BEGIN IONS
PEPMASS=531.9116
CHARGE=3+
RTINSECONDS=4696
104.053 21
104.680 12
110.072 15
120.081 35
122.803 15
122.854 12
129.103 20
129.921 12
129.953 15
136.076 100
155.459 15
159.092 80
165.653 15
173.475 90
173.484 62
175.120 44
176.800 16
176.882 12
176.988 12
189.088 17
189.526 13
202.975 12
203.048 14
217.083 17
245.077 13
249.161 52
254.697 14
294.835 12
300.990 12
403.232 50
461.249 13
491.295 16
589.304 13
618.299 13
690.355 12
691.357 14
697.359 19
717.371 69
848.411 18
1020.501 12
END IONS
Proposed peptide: SEDEIATMWQLDR
P(correct): 0.99
Mods: none
Molecular formula: C67H104N18O25S
Monoisotopic mass: 1592.7141 Da
Share of listed intensity explained: 32%
Source protein: Glycerol kinase (glpK, Q726H4)
Location: 454-466
Fragment matches: M immonium (104.053) | W immonium (159.092) | y1 (175.120) | a2 (189.088) | b2 (217.083) | y3 (403.232) | y5 (717.371) | y6 (848.411) | y8 (1020.501)

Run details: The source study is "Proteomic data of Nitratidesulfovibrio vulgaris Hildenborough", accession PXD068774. The sample derives from Nitratidesulfovibrio vulgaris str. Hildenborough. Recorded for this sample: strain: Hildenborough DSM 644; material: whole cell pellet; treatment: no sulfamethoxazole; dose: 0 µM; medium: hydrogen, acetate, sulfate; time: day 31, late stationary phase; extract: tryptic digest of crude extract. Enzyme: trypsin. Instrument: Orbitrap Fusion (fragmentation by HCD).